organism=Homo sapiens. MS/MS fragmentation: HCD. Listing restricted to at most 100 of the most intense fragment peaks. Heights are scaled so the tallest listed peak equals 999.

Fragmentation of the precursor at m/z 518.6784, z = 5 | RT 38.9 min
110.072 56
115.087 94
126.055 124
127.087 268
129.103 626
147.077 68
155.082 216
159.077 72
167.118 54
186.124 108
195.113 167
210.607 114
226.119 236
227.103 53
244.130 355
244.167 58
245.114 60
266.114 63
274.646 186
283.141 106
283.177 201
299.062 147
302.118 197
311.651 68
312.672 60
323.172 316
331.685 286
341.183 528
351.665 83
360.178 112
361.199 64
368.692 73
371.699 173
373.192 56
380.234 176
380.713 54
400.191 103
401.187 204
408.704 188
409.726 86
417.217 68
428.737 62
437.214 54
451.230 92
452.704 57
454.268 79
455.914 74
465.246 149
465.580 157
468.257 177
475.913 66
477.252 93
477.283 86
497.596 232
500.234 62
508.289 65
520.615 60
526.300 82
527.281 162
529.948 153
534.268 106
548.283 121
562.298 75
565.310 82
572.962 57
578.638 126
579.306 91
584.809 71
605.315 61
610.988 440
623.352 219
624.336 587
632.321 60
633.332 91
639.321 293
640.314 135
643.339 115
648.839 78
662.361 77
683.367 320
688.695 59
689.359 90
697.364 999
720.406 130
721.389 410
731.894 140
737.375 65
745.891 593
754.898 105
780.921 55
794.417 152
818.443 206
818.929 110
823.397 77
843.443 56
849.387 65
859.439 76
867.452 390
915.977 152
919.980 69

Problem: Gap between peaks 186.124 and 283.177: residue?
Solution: Observed difference: 97.053. Matching residue: proline (P). Residue mass: 97.053.

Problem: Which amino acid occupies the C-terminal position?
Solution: Glutamine [Q].

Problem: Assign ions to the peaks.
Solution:
y1 147.077
y2 244.130
y3 341.183
y12+++ 465.580
y14++ 754.898
y15++ 818.929
y16++ 867.452
y16+++ 578.638
y17++ 915.977
y17+++ 610.988
y18+++ 643.339
b2 186.124
b3 283.177
b5 468.257
b6 565.310
b7 662.361
b7++ 331.685
b9++ 428.737
y2-NH3 227.103
y12-NH3++ 689.359
b5-NH3 451.230
b5-NH3++ 226.119
b6-NH3 548.283
b6-NH3++ 274.646
b7-NH3++ 323.172
b8-NH3++ 371.699
internal PQG 283.141
internal PPQGG 437.214
internal PPPQGG 534.268
immonium H 110.072

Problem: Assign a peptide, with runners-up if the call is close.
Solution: GKPQGPPPPPQGGRPHRPPQGQPPQ (confidence 0.99)

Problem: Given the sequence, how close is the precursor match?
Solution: The theoretical value, m/z 518.6767, yields a relative error of +3.2 ppm.

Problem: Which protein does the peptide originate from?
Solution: Basic salivary proline-rich protein 3 (PRB3, Q04118), residues 327 to 351.